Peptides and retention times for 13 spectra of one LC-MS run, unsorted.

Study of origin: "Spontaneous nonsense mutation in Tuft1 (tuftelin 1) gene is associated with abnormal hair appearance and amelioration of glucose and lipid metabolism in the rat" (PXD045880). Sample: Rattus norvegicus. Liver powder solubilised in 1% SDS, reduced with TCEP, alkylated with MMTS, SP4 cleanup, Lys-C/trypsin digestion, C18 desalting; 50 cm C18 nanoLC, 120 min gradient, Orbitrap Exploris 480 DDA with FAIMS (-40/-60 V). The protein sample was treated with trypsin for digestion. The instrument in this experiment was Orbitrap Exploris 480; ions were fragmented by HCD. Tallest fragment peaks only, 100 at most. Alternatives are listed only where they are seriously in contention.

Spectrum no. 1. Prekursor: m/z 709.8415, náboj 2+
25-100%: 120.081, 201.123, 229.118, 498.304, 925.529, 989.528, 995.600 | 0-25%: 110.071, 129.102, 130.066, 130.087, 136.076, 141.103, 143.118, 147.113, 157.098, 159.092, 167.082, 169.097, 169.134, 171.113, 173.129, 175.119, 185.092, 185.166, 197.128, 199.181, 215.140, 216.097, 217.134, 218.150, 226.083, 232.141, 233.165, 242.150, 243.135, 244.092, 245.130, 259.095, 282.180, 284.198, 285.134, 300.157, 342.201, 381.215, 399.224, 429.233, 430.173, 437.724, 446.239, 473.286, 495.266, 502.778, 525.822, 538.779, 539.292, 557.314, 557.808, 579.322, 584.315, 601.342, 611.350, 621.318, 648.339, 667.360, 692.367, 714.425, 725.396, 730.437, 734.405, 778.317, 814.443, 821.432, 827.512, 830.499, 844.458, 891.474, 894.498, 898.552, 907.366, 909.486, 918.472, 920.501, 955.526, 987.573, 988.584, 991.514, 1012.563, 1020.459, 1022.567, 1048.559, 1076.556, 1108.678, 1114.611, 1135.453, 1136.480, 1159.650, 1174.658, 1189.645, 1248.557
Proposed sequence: GLLDIETC[+45.9877]FYAK (confidence 0.99)
What each peak is: y1 at 147.113 | y2 at 218.150 | y3 at 381.215 | y6 at 778.317 | y7 at 907.366 | y8 at 1020.459 | y10 at 1248.557 | b2 at 171.113 | b3 at 284.198 | b4 at 399.224 | y1-H2O at 129.102 | y1-NH3 at 130.087 | y2-NH3 at 201.123 | a2 at 143.118 | int LLD at 342.201 | imm. F at 120.081 | imm. Y at 136.076
Retention time: 119.5 min

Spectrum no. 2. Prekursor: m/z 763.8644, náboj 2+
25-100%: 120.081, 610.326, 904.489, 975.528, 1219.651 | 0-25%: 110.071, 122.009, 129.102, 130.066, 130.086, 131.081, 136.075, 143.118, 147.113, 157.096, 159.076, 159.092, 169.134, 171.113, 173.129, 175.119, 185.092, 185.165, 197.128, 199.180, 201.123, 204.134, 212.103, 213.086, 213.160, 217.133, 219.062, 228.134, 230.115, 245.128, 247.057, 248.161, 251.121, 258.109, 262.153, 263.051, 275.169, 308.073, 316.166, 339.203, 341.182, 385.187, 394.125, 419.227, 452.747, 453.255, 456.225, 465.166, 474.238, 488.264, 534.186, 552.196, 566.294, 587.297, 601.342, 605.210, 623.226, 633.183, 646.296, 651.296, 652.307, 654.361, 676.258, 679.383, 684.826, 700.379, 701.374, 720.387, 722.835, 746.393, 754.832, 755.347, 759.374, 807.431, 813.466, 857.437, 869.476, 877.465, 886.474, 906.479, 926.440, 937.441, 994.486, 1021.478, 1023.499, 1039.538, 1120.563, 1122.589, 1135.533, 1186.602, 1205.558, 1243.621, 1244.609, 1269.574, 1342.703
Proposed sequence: SAC[+45.9877]PFAPQLFGSAGK (confidence 0.99)
What each peak is: y1 at 147.113 | y2 at 204.134 | y3 at 275.169 | y5 at 419.227 | y6 at 566.294 | y7 at 679.383 | y8 at 807.431 | y9 at 904.489 | y9²⁺ at 452.747 | y10 at 975.528 | y10²⁺ at 488.264 | y11 at 1122.589 | y12 at 1219.651 | y12²⁺ at 610.326 | y13²⁺ at 684.826 | b2 at 159.076 | b3 at 308.073 | b5 at 552.196 | b6 at 623.226 | y1-H2O at 129.102 | y1-NH3 at 130.086 | y9-H2O at 886.474 | b5-H2O at 534.186 | a2 at 131.081 | precursor-NH3²⁺ at 755.347 | int PF-CO at 217.133 | int C[+45.9877]P-CO at 219.062 | int PF at 245.128 | int C[+45.9877]P at 247.057 | int PFA at 316.166 | int PQL at 339.203 | int C[+45.9877]PF at 394.125 | int PFAPQL at 654.361 | imm. F at 120.081
Retention time: 103.1 min

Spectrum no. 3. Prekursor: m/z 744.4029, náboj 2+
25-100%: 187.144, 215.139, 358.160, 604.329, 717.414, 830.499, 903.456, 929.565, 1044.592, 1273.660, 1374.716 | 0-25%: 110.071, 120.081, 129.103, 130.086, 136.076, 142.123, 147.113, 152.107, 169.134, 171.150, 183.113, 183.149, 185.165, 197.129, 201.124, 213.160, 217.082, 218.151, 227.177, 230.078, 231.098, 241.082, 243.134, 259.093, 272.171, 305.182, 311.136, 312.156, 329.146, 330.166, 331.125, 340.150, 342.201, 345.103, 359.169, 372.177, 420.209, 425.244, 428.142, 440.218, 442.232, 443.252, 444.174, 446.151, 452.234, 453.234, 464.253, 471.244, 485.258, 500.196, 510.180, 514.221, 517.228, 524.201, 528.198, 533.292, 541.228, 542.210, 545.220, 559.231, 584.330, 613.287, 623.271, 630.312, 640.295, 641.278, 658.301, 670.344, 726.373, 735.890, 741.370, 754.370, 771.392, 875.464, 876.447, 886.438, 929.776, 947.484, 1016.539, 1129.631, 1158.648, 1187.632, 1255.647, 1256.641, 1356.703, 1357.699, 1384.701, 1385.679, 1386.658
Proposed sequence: ITDNDVLIALDSAK (confidence 0.99)
What each peak is: y1 at 147.113 | y2 at 218.151 | y3 at 305.182 | y4 at 420.209 | y5 at 533.292 | y6 at 604.329 | y7 at 717.414 | y8 at 830.499 | y9 at 929.565 | y10 at 1044.592 | y12 at 1273.660 | y13 at 1374.716 | b2 at 215.139 | b3 at 330.166 | b5 at 559.231 | b6 at 658.301 | b7 at 771.392 | y1-H2O at 129.103 | y1-NH3 at 130.086 | y2-NH3 at 201.124 | y12-H2O at 1255.647 | y12-NH3 at 1256.641 | y13-H2O at 1356.703 | b2-H2O at 197.129 | b3-H2O at 312.156 | b5-H2O at 541.228 | b5-NH3 at 542.210 | b6-H2O at 640.295 | b6-NH3 at 641.278 | a2 at 187.144 | a6 at 630.312 | precursor-NH3²⁺ at 735.890 | int VL-CO at 185.165 | int VL at 213.160 | int TD at 217.082 | int LI at 227.177 | int DN at 230.078 | int NDV at 329.146 | int TDN at 331.125 | int DND at 345.103 | int NDVL at 442.232 | int DNDV at 444.174 | int TDND at 446.151
Likely interfering peptide: EEVLLPLDNPYGK (2+), giving b2 at 259.093 | b3 at 358.160 | y4 at 464.253 | b4 at 471.244 | b5 at 584.330 | y8 at 903.456 | y9 at 1016.539 | y10 at 1129.631
Retention time: 89.4 min

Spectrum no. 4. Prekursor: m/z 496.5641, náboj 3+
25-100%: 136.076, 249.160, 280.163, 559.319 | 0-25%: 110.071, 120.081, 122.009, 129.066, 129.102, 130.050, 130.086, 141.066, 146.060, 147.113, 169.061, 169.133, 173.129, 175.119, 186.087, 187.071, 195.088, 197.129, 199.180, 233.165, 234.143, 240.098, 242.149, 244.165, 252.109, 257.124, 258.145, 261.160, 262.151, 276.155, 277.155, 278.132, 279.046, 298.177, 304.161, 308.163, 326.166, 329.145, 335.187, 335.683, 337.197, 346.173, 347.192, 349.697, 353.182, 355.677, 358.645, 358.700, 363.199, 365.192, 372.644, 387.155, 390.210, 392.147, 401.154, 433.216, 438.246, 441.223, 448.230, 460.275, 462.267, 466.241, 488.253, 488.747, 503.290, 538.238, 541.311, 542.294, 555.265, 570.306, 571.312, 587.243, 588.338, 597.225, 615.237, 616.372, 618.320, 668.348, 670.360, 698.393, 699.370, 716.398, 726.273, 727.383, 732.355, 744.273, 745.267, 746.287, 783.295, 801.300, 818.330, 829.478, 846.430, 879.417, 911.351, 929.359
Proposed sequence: GHGLTC[+45.9877]EGQPVTSR (confidence 0.99)
What each peak is: y1 at 175.119 | y2 at 262.151 | y3 at 363.199 | y4 at 462.267 | y5 at 559.319 | y5²⁺ at 280.163 | b2 at 195.088 | b3 at 252.109 | b4 at 365.192 | b5 at 466.241 | b6 at 615.237 | b7 at 744.273 | b7²⁺ at 372.644 | b8 at 801.300 | b8²⁺ at 401.154 | b9 at 929.359 | y3-NH3 at 346.173 | y5-H2O at 541.311 | y5-NH3 at 542.294 | y6-H2O²⁺ at 335.187 | y6-NH3²⁺ at 335.683 | b5-H2O at 448.230 | b6-H2O at 597.225 | b7-H2O at 726.273 | b8-H2O at 783.295 | b8-H2O²⁺ at 392.147 | b9-H2O at 911.351 | a4 at 337.197 | a5 at 438.246 | a6 at 587.243 | int EG-H2O at 169.061 | int PV-CO at 169.133 | int GQ at 186.087 | int EG at 187.071 | int PV at 197.129 | int C[+45.9877]E at 279.046 | int PVT at 298.177 | imm. H at 110.071
Retention time: 36.6 min

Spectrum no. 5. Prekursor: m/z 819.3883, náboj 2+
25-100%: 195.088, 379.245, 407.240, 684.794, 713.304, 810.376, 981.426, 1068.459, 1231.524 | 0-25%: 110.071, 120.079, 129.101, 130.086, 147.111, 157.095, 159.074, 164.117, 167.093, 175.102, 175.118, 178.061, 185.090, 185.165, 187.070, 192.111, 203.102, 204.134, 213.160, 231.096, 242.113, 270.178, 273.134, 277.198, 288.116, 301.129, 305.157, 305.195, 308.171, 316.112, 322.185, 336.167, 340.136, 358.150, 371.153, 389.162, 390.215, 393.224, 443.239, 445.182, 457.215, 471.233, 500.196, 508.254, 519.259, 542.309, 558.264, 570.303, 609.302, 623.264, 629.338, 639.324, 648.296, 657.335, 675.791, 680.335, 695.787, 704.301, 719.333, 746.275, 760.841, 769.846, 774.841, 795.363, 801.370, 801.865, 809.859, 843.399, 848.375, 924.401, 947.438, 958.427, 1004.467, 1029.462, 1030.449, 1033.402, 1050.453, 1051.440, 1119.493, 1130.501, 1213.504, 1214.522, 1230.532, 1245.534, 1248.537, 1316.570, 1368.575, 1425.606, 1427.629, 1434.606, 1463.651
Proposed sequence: VIGHYSGEDATDAFR (confidence 0.99)
What each peak is: y1 at 175.118 | y2 at 322.185 | y3 at 393.224 | y4 at 508.254 | y5 at 609.302 | y6 at 680.335 | y7 at 795.363 | y8 at 924.401 | y9 at 981.426 | y10 at 1068.459 | y11 at 1231.524 | y12 at 1368.575 | y12²⁺ at 684.794 | y13 at 1425.606 | y13²⁺ at 713.304 | y14²⁺ at 769.846 | b2 at 213.160 | b3 at 270.178 | b4 at 407.240 | b5 at 570.303 | b6 at 657.335 | b8 at 843.399 | b9 at 958.427 | b10 at 1029.462 | b11 at 1130.501 | b12 at 1245.534 | b13 at 1316.570 | b14 at 1463.651 | y2-NH3 at 305.157 | y10-H2O at 1050.453 | y10-NH3 at 1051.440 | y11-H2O at 1213.504 | y12-H2O²⁺ at 675.791 | y13-H2O²⁺ at 704.301 | y14-H2O²⁺ at 760.841 | b6-H2O at 639.324 | a2 at 185.165 | a4 at 379.245 | a5 at 542.309 | a6 at 629.338 | precursor-H2O²⁺ at 810.376 | int GH-CO at 167.093 | int GE at 187.070 | int GH at 195.088 | int HY-CO at 273.134 | int DAT at 288.116 | int HY at 301.129 | int IGH at 308.171 | int EDA at 316.112 | int GHY at 358.150 | int GHYS at 445.182 | int IGHY at 471.233 | imm. H at 110.071 | imm. F at 120.079
Retention time: 47.9 min

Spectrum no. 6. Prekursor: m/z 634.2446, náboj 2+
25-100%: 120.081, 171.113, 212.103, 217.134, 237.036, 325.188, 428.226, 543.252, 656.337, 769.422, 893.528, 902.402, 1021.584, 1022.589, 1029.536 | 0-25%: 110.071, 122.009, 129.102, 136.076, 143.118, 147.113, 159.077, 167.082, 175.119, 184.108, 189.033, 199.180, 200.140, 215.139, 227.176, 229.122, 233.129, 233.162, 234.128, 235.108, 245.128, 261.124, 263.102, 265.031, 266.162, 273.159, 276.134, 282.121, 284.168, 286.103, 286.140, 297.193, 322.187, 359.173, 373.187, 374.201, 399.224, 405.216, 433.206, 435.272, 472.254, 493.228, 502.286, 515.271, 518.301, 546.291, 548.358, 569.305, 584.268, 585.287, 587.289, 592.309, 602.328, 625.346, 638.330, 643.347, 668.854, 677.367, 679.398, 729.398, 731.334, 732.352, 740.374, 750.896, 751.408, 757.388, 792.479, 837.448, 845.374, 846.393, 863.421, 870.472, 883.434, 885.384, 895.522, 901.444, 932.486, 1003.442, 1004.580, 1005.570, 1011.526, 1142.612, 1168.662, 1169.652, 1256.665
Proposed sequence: DC[+45.9877]TGNFC[+45.9877]LFR (confidence 0.99)
What each peak is: y1 at 175.119 | y2 at 322.187 | y3 at 435.272 | y4 at 584.268 | y5 at 731.334 | y6 at 845.374 | y7 at 902.402 | y8 at 1003.442 | b2 at 265.031 | y7-NH3 at 885.384 | y8-H2O²⁺ at 493.228 | a2 at 237.036 | imm. F at 120.081
Likely interfering peptide: LGLDFPNLPYLIDGSHK (3+), giving y1 at 147.113 | b2 at 171.113 | b4 at 399.224 | y4 at 428.226 | y5 at 543.252 | b5 at 546.291 | b6 at 643.347 | y6 at 656.337 | b7 at 757.388 | y7 at 769.422 | b8 at 870.472 | y8 at 932.486 | y9 at 1029.536 | y10 at 1142.612 | y11 at 1256.665
Retention time: 112.4 min

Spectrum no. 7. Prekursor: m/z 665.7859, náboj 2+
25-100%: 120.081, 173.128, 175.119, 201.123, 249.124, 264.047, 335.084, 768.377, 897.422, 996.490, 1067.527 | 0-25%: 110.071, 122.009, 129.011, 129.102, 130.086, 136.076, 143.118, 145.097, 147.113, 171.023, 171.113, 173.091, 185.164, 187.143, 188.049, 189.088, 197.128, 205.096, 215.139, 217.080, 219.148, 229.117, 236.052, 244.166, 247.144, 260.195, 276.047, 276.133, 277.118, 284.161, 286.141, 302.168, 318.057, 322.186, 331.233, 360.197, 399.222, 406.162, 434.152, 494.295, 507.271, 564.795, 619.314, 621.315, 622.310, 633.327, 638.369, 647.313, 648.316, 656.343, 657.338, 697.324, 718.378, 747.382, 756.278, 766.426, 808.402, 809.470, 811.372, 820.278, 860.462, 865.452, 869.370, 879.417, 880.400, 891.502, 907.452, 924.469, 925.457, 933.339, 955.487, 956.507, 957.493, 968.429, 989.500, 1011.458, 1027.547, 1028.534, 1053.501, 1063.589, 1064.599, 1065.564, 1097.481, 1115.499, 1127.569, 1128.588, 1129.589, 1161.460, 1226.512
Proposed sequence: NC[+45.9877]AVEFNFGQR (confidence 0.99)
What each peak is: y1 at 175.119 | y3 at 360.197 | y4 at 507.271 | y5 at 621.315 | y6 at 768.377 | y7 at 897.422 | y8 at 996.490 | y9 at 1067.527 | b2 at 264.047 | b3 at 335.084 | b4 at 434.152 | y7-H2O at 879.417 | y7-NH3 at 880.400 | b3-NH3 at 318.057 | a2 at 236.052 | imm. F at 120.081
Retention time: 81.2 min

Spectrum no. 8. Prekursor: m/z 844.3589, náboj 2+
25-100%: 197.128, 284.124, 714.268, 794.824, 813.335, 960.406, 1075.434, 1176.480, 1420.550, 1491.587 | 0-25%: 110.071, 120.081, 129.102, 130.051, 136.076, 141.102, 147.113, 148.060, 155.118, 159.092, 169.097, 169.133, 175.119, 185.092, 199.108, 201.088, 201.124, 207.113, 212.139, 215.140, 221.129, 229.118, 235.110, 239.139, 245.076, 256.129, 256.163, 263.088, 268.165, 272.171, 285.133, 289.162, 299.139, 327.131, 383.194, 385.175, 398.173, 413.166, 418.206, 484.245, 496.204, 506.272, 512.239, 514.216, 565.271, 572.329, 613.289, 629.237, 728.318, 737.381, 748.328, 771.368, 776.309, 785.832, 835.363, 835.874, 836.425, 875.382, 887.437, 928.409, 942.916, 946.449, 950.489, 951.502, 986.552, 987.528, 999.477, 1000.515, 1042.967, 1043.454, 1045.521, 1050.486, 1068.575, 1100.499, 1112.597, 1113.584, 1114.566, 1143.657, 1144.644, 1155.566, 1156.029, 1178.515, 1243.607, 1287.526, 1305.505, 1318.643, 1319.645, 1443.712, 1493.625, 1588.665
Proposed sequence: VPADETDFVC[+45.9877]FEGGR (confidence 0.99)
What each peak is: y1 at 175.119 | y3 at 289.162 | y4 at 418.206 | y5 at 565.271 | y6 at 714.268 | y7 at 813.335 | y8 at 960.406 | y9 at 1075.434 | y10 at 1176.480 | y11 at 1305.505 | y12 at 1420.550 | y13 at 1491.587 | y14²⁺ at 794.824 | b2 at 197.128 | b3 at 268.165 | b4 at 383.194 | b5 at 512.239 | b6 at 613.289 | b7 at 728.318 | b8 at 875.382 | y7-H2O²⁺ at 398.173 | y11-H2O at 1287.526 | a2 at 169.133 | precursor-H2O²⁺ at 835.363 | int PA-CO at 141.102 | int PA at 169.097 | int DE at 245.076 | int PAD at 284.124 | int PADE at 413.166 | int PADET at 514.216 | int PADETD at 629.237 | imm. F at 120.081
Retention time: 91.3 min

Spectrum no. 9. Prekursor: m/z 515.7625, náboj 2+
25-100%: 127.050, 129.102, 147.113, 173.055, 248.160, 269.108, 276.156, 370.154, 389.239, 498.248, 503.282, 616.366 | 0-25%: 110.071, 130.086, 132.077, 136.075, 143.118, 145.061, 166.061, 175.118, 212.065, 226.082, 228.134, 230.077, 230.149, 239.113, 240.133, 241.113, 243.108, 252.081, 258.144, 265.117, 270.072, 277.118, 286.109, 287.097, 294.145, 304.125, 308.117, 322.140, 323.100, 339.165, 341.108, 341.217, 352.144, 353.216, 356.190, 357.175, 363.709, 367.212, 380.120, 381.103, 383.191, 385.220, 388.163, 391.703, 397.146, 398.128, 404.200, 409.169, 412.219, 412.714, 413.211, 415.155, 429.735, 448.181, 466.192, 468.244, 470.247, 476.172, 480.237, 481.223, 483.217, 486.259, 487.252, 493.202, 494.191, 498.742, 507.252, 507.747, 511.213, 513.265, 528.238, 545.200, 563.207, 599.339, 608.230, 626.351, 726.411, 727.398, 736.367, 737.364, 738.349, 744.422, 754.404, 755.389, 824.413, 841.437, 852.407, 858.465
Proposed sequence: GDNQLNLEK (confidence 0.99)
What each peak is: y1 at 147.113 | y2 at 276.156 | y3 at 389.239 | y4 at 503.282 | y5 at 616.366 | y6 at 744.422 | y7 at 858.465 | y7²⁺ at 429.735 | y8²⁺ at 487.252 | b2 at 173.055 | b3 at 287.097 | b4 at 415.155 | b5 at 528.238 | y1-H2O at 129.102 | y1-NH3 at 130.086 | y2-H2O at 258.144 | y4-NH3 at 486.259 | y5-NH3 at 599.339 | y6-H2O at 726.411 | y6-NH3 at 727.398 | y6-H2O²⁺ at 363.709 | y7-NH3 at 841.437 | b3-NH3 at 270.072 | b4-H2O at 397.146 | b4-NH3 at 398.128 | b5-NH3 at 511.213 | b7-H2O at 737.364 | b7-NH3 at 738.349 | a2 at 145.061 | precursor-NH3²⁺ at 507.252 | int LN at 228.134 | int DN at 230.077 | int NQ at 243.108 | int NLE-H2O at 339.165 | int LNL at 341.217 | int NQL at 356.190 | int NLE at 357.175
Retention time: 31.6 min

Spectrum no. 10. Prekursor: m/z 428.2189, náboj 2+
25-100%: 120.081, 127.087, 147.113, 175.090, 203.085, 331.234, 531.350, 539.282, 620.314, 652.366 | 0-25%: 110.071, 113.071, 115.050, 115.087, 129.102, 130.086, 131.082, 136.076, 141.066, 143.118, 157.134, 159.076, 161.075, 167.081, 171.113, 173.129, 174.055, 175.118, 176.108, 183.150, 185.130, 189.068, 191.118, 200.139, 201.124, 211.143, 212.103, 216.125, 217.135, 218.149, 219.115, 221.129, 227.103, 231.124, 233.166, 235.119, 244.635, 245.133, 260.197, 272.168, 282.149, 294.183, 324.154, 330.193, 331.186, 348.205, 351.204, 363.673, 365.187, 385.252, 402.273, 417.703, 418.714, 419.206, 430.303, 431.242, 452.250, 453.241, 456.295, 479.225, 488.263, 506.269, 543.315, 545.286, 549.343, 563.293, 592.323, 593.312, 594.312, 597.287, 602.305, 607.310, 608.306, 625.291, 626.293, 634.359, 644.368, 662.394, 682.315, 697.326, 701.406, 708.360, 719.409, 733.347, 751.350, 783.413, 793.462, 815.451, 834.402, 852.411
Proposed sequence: FTM[+15.9949]ELAK (confidence 0.99)
What each peak is: y1 at 147.113 | y2 at 218.149 | y3 at 331.234 | y5 at 607.310 | y6 at 708.360 | y1-H2O at 129.102 | y1-NH3 at 130.086 | y2-H2O at 200.139 | y2-NH3 at 201.124 | y5-CH4SO at 543.315 | a2 at 221.129 | imm. F at 120.081
Likely interfering peptide: HPLTGGGMTVALK (3+), giving b2 at 235.119 | y2 at 260.197 | b3 at 348.205 | y4 at 430.303 | b5 at 506.269 | y5 at 531.350 | b6 at 563.293 | b7 at 620.314 | y6 at 662.394 | y7 at 719.409
Retention time: 44.6 min

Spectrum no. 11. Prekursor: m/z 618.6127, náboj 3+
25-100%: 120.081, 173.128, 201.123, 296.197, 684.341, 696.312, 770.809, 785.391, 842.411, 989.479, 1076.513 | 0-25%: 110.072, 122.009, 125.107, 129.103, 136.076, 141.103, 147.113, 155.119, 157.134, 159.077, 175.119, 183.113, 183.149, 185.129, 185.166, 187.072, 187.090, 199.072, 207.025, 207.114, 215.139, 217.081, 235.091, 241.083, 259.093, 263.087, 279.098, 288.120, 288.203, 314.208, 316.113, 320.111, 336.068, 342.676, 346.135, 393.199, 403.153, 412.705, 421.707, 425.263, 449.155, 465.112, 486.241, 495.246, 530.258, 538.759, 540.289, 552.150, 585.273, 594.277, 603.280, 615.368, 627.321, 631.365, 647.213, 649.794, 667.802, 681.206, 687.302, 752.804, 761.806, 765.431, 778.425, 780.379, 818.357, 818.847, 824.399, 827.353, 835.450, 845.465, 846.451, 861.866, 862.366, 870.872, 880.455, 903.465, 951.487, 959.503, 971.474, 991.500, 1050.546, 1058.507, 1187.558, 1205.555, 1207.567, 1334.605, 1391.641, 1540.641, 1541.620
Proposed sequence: LSLC[+45.9877]GEESFGTGSDHIR (confidence 0.99)
What each peak is: y1 at 175.119 | y2 at 288.203 | y3 at 425.263 | y4 at 540.289 | y5 at 627.321 | y6 at 684.341 | y6²⁺ at 342.676 | y7 at 785.391 | y7²⁺ at 393.199 | y8 at 842.411 | y8²⁺ at 421.707 | y9 at 989.479 | y9²⁺ at 495.246 | y10 at 1076.513 | y10²⁺ at 538.759 | y11 at 1205.555 | y11²⁺ at 603.280 | y12 at 1334.605 | y12²⁺ at 667.802 | y13²⁺ at 696.312 | y14²⁺ at 770.809 | y15²⁺ at 827.353 | y16²⁺ at 870.872 | b2 at 201.123 | b3 at 314.208 | y8-H2O at 824.399 | y8-H2O²⁺ at 412.705 | y9-H2O at 971.474 | y9-H2O²⁺ at 486.241 | y10-H2O at 1058.507 | y11-H2O²⁺ at 594.277 | y13-H2O²⁺ at 687.302 | y14-H2O²⁺ at 761.806 | y15-NH3²⁺ at 818.847 | y16-H2O²⁺ at 861.866 | b2-H2O at 183.113 | b3-H2O at 296.197 | a2 at 173.128 | int GT at 159.077 | int GE at 187.072 | int ES-H2O at 199.072 | int C[+45.9877]G at 207.025 | int ES at 217.081 | int LC[+45.9877]-CO at 235.091 | int EE-H2O at 241.083 | int EE at 259.093 | int LC[+45.9877] at 263.087 | int GEE at 316.113 | int LC[+45.9877]G at 320.111 | int C[+45.9877]GE at 336.068 | int LC[+45.9877]GE at 449.155 | int C[+45.9877]GEE at 465.112 | imm. H at 110.072 | imm. F at 120.081 | y16-H2O²⁺ iso1 at 862.366
Retention time: 74.7 min

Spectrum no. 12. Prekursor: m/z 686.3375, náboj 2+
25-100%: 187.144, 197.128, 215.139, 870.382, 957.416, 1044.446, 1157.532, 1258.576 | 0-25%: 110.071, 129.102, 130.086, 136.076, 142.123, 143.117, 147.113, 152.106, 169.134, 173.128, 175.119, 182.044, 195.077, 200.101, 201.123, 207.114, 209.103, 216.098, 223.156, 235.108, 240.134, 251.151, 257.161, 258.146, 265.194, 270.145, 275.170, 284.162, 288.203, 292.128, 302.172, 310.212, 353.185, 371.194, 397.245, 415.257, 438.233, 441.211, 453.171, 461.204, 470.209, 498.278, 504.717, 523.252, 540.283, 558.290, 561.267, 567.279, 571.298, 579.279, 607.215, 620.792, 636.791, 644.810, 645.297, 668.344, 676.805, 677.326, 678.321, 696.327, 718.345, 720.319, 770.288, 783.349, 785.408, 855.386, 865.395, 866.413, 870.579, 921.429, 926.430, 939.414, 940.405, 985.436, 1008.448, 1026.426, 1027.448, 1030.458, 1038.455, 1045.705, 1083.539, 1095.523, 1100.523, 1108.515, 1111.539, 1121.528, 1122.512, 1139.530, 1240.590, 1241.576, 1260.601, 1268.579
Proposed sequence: ITLSSSSEEYQK (confidence 0.99)
What each peak is: y1 at 147.113 | y2 at 275.170 | y3 at 438.233 | y4 at 567.279 | y5 at 696.327 | y6 at 783.349 | y7 at 870.382 | y8 at 957.416 | y9 at 1044.446 | y10 at 1157.532 | y11 at 1258.576 | b2 at 215.139 | b4 at 415.257 | y1-H2O at 129.102 | y1-NH3 at 130.086 | y2-H2O at 257.161 | y2-NH3 at 258.146 | y8-H2O at 939.414 | y8-H2O²⁺ at 470.209 | y9-H2O at 1026.426 | y10-H2O at 1139.530 | y11-H2O²⁺ at 620.792 | b2-H2O at 197.128 | b3-H2O at 310.212 | b4-H2O at 397.245 | a2 at 187.144 | precursor-H2O²⁺ at 677.326 | int LS-CO at 173.128 | int LS at 201.123 | int TLS-H2O at 284.162 | int YQ at 292.128 | int TLS at 302.172 | imm. Y at 136.076
Retention time: 38.0 min

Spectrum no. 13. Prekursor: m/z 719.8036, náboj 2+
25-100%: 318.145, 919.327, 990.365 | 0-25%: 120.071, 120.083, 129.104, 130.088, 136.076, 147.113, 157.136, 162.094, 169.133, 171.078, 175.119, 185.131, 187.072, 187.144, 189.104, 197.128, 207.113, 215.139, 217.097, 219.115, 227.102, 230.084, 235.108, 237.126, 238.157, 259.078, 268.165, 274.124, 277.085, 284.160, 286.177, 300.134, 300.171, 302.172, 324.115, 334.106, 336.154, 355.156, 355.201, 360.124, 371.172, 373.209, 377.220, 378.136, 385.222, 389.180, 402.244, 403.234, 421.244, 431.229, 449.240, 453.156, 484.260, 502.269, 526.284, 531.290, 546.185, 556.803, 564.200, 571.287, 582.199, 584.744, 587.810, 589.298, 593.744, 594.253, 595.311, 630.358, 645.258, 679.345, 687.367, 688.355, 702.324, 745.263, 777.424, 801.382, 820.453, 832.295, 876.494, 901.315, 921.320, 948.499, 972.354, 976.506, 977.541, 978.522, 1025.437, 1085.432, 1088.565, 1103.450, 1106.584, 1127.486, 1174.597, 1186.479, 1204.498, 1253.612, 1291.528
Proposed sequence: FSTIASSYEEC[+45.9877]R (confidence 0.99)
What each peak is: y1 at 175.119 | y2 at 324.115 | y3 at 453.156 | y4 at 582.199 | y5 at 745.263 | y6 at 832.295 | y7 at 919.327 | y8 at 990.365 | y9 at 1103.450 | y10 at 1204.498 | y11 at 1291.528 | b2 at 235.108 | b3 at 336.154 | b4 at 449.240 | y7-H2O at 901.315 | y8-H2O at 972.354 | y9-H2O at 1085.432 | y10-H2O at 1186.479 | y10-H2O²⁺ at 593.744 | b2-H2O at 217.097 | b3-H2O at 318.145 | b4-H2O at 431.229 | b5-H2O at 502.269 | b6-H2O at 589.298 | a2 at 207.113 | a4 at 421.244 | int TI-CO at 187.144 | int TI-H2O at 197.128 | int TI at 215.139 | int TIA-H2O at 268.165 | int STI-H2O at 284.160 | int TIA at 286.177 | int STI at 302.172 | int STIA at 373.209 | imm. F at 120.083 | imm. Y at 136.076
Retention time: 66.8 min